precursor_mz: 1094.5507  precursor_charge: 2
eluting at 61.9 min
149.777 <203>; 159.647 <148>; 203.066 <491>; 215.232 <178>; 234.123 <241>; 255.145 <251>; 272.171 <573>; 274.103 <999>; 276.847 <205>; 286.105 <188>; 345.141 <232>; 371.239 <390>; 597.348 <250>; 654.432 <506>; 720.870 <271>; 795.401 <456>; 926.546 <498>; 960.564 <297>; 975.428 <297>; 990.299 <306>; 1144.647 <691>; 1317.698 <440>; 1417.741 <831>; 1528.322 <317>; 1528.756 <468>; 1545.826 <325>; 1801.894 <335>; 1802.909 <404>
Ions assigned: 272.171 is y(2)+ +PR, 371.239 is y(3)+ +V, 654.432 is y(6)+ +GLI, 926.546 is y(9)+ +SNA, 1144.647 is y(11)+ +AF, 1417.741 is y(14)+ +TGD, 1545.826 is y(15)+ +Q, 1801.894 is y(18)+ +ANA, 203.066 is b(2)+ +SD, 274.103 is b(3)+ +A, 255.145 is y(2)-NH3+, 1528.756 is y(15)-NH3+, 345.141 is int. TGDA, 1802.909 is y(18)+ isotope
Peptide call: SDAIANAQTGDAFSNAGLIVPR [90%]
Elemental formula: C93H150N28O33; Mass error: -2.4 ppm; Peptide ends: one end was not made by the enzyme; Stretches of unproven order: S1-D2, A5-A7, T9-D11, A12-F13, S14-A16, G17-I19, P21-R22

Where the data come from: In terms of species, the sample is from Madurella mycetomatis. Recorded for this sample: strain: MM55; material: mycelia; treatment: iron limitation; time: 7 days; medium: iron-deplete yeast nitrogen base with glucose and glutamine, pH 6.5; extract: SDS lysate, FASP tryptic digest. The proteins were cleaved with trypsin. Spectra were acquired by HCD fragmentation; the instrument was Q Exactive.